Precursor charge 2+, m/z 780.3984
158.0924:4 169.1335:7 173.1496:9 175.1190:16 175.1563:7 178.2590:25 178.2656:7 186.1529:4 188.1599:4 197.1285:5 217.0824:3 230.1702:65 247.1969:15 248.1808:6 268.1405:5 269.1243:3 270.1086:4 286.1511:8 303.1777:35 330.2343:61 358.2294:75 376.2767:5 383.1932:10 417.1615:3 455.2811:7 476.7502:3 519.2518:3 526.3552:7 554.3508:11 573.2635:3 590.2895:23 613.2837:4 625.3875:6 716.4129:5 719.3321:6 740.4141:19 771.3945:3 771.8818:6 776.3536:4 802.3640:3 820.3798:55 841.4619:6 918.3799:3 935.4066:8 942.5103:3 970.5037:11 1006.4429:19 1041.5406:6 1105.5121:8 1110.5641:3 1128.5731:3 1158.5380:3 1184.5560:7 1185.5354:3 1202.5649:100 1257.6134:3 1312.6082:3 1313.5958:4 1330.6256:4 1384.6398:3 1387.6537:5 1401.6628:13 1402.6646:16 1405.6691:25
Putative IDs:
- (+229.16)-QPVADTEASEQR (high)
Modifications: a TMT 6/10/11-plex tag on the N-terminus
Calculated monoisotopic mass: 1558.7790 Da
Precursor error: +2.1 ppm
Share of listed intensity explained: 78%
Bond coverage: 11 of 11
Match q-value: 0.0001
Order taken from the database: none
Annotation:
175.1190: y(1)
303.1777: y(2)
519.2518: y(4)
590.2895: y(5)
719.3321: y(6)
820.3798: y(7)
935.4066: y(8)
1006.4429: y(9)
1105.5121: y(10)
1202.5649: y(11)
358.2294: b(1)
455.2811: b(2)
554.3508: b(3)
625.3875: b(4)
740.4141: b(5)
841.4619: b(6)
970.5037: b(7)
1041.5406: b(8)
1128.5731: b(9)
1257.6134: b(10)
158.0924: y(1)-NH3
286.1511: y(2)-NH3
573.2635: y(5)-NH3
802.3640: y(7)-H2O
918.3799: y(8)-NH3
1184.5560: y(11)-H2O
1185.5354: y(11)-NH3
1110.5641: b(9)-H2O
330.2343: a(1)
526.3552: a(3)
942.5103: a(7)
771.3945: prec-H2O²⁺
771.8818: prec-NH3²⁺
169.1335: int PV-CO
197.1285: int PV
217.0824: int DT
383.1932: int PVAD
417.1615: int ADTE
613.2837: int PVADTE
230.1702: tag ion

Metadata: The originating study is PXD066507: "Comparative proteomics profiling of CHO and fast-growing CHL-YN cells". The sample was prepared from Cricetulus griseus. Sample conditions: tmt channels: CHO-K1-IgG cells, CHL-YN-IgG cells, lung tissue (triplicates); fraction: 24. Peptides were generated by digestion with trypsin. The measurements used Orbitrap Fusion Lumos as the mass spectrometer and HCD for fragmentation.